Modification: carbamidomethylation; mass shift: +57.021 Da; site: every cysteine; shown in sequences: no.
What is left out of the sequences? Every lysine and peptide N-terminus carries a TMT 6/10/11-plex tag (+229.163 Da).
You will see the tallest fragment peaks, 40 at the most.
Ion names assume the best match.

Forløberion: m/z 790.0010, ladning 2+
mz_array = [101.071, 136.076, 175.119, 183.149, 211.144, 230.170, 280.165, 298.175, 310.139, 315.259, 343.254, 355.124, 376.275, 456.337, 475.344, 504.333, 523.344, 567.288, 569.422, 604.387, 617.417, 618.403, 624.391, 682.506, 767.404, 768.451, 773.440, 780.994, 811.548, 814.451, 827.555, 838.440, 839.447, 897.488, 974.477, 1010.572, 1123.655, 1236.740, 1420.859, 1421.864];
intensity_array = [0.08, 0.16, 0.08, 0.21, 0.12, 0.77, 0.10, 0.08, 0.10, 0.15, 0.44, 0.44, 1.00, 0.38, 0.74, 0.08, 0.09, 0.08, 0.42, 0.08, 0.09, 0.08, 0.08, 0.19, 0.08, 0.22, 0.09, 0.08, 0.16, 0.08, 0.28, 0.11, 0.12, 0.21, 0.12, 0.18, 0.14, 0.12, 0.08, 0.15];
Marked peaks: 230.170 -> cleaved tag, 315.259 -> a1, 343.254 -> b1, 376.275 -> y1, 456.337 -> b2, 523.344 -> y2, 569.422 -> b3, 624.391 -> y3, 682.506 -> b4, 768.451 -> y5, 780.994 -> p-H2O^2, 811.548 -> b5, 897.488 -> y6, 1010.572 -> y7, 1123.655 -> y8, 1236.740 -> y9
Leading candidate: LLLIEGSTFK
Probability correct: 0.99
PTMs: only the fixed ones
Molecular formula: C69[13C]8H129N13[15N]2O19
Monoisotopic mass: 1577.9798 Da
Mass error: +4.8 ppm
Explained intensity: 56%
Backbone bonds with an ion: 8 of 9
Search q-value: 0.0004
Precursor neutral mass: 1577.987 Da
Order not shown by the fragments: G6-S7

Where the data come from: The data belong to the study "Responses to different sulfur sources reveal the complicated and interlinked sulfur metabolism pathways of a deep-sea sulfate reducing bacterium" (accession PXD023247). The sample material stems from Oceanidesulfovibrio marinus. Experimental condition: run type: fraction series; strain: CS1; material: cells. Proteolysis: trypsin. Fragmentation was carried out by HCD, with Q Exactive Plus as the instrument.